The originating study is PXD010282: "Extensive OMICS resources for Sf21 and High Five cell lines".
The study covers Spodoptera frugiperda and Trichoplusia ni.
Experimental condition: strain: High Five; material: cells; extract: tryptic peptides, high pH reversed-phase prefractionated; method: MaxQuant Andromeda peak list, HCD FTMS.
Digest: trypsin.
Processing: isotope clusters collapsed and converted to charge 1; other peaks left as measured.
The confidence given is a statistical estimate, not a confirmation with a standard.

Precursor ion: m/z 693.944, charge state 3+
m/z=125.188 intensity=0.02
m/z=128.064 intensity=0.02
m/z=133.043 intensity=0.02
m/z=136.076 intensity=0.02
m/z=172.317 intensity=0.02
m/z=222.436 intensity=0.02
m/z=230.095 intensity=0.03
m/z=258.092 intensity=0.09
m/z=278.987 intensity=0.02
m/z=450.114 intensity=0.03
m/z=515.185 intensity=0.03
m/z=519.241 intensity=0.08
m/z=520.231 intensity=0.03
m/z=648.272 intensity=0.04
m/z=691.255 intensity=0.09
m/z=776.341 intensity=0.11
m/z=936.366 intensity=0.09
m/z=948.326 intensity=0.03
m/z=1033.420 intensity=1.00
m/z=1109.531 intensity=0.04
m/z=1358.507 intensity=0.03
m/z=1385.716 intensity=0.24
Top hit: QLC[Carbamidomethyl]C[Carbamidomethyl]EPC[Carbamidomethyl]VPC[Carbamidomethyl]QEPC[Carbamidomethyl]SR (prob. 0.90)
PTMs: carbamidomethylation on C3, carbamidomethylation on C4, carbamidomethylation on C7, carbamidomethylation on C10 and carbamidomethylation on C14; Elemental formula: C80H130N26O29S5; Explained intensity: 77%; Backbone bonds with an ion: 7 of 15; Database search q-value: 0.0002; Protein: NFX1-type zinc finger-containing protein 1-like (LOC113498514, A0A7E5W1E6); Position in protein: 1603-1618; Protein's organism: Trichoplusia ni; Order taken from the database: Q1-E5, P6-C7, P13-R16
Ions assigned: 133.043: C(cam) immonium | 230.095: int(PC[Carbamidomethyl]-CO) | 258.092: int(PC[Carbamidomethyl]) | 450.114: int(C[Carbamidomethyl]C[Carbamidomethyl]E) | 519.241: y4 | 648.272: y5 | 691.255: b5 | 776.341: y6 | 936.366: y7 | 948.326: b7 | 1033.420: y8